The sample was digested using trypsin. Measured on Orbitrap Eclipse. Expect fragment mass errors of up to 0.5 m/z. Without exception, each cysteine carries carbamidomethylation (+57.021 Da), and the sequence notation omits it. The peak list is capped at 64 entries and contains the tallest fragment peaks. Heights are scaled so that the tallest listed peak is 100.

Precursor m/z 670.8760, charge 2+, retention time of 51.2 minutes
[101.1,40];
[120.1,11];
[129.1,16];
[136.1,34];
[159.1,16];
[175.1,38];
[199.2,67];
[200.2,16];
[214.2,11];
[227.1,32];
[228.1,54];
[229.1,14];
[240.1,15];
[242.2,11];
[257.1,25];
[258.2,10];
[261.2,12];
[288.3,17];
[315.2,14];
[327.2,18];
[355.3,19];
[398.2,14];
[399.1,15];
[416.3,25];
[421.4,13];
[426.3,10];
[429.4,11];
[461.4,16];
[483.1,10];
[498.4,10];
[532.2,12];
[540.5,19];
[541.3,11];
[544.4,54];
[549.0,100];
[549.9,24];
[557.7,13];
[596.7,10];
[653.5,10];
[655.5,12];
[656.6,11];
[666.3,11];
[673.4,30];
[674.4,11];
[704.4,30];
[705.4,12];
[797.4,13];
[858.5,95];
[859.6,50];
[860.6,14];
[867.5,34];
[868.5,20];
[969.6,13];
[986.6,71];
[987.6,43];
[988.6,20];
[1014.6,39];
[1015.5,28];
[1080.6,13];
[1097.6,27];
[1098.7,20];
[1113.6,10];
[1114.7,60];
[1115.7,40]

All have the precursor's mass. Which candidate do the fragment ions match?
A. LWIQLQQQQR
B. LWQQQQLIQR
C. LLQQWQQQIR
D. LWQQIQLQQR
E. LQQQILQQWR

C fits best.

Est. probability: 99%
Marked peaks: y1 = 175.1, y2 = 288.3, y3 = 416.3, y4 = 544.4, y6 = 858.5, y7 = 986.6, y8 = 1114.7, b2 = 227.1, b3 = 355.3, b6 = 797.4, y7-17 = 969.6, y8-17 = 1097.6, a2 = 199.2, W immonium = 159.1, y6+i = 859.6, y7+i = 987.6, y8-17+i = 1098.7, y8+i = 1115.7